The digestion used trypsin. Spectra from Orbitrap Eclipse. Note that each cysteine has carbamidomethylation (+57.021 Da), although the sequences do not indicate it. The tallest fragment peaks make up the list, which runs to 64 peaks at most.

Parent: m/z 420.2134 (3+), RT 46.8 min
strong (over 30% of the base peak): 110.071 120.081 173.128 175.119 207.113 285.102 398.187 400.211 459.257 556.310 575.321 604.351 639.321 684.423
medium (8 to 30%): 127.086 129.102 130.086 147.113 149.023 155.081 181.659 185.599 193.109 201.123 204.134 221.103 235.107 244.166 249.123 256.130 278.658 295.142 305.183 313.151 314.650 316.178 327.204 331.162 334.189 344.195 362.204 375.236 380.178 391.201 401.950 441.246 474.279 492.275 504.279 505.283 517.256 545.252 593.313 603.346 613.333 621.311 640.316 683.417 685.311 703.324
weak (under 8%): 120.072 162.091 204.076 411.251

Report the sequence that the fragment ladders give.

The precursor's neutral mass is 1257.618 Da, given m/z 420.2134 and charge 3+.

y series, read from the C-terminus, starting from water plus a proton (19.018):
y1 147.113: +128.095 = K
y2 204.134: +57.021 = G
y3 305.183: +101.049 = T
y4 362.204: +57.021 = G
y5 459.257: +97.053 = P
y6 556.310: +97.053 = P
y7 613.333: +57.023 = G
Taking the last y ion from MH+ leaves 645.29 = a gap, left open

We read the b series from the N-terminus, starting from a proton (1.007):
b2 285.102: +284.095 = a mass that would fit H + M(+15.99)
b3 398.187: +113.085 = L/I
b4 545.252: +147.065 = F
b6 703.324: +158.072 = a mass that would fit A + S, or G + T

Joining the ladders at b 545.252 and y 613.333: 101.05 = T

Result: (284.095 Da)LFTGPPGTGK, incomplete where a mass is shown. Each L may be isoleucine.

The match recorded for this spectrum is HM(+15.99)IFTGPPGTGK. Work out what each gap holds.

The gap of 284.095 is HM(+15.99), calculated 284.094.
The peptide's calculated mass is 1257.618 Da.

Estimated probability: 0.99
Ion assignments:
- y1, 147.113
- y2, 204.134
- y3, 305.183
- y4, 362.204
- y5, 459.257
- y6, 556.310
- y6^2, 278.658
- y7, 613.333
- b2, 285.102
- b3, 398.187
- b4, 545.252
- b6, 703.324
- y1-18, 129.102
- y1-17, 130.086
- y4-18, 344.195
- y5-18, 441.246
- b2-64, 221.103
- b3-64, 334.189
- b3-18, 380.178
- b5-18^2, 314.650
- b6-64, 639.321
- b6-18, 685.311
- a4, 517.256
- internal-TGP, 256.130
- internal-PGTG, 313.151
- imm H, 110.071
- imm F, 120.081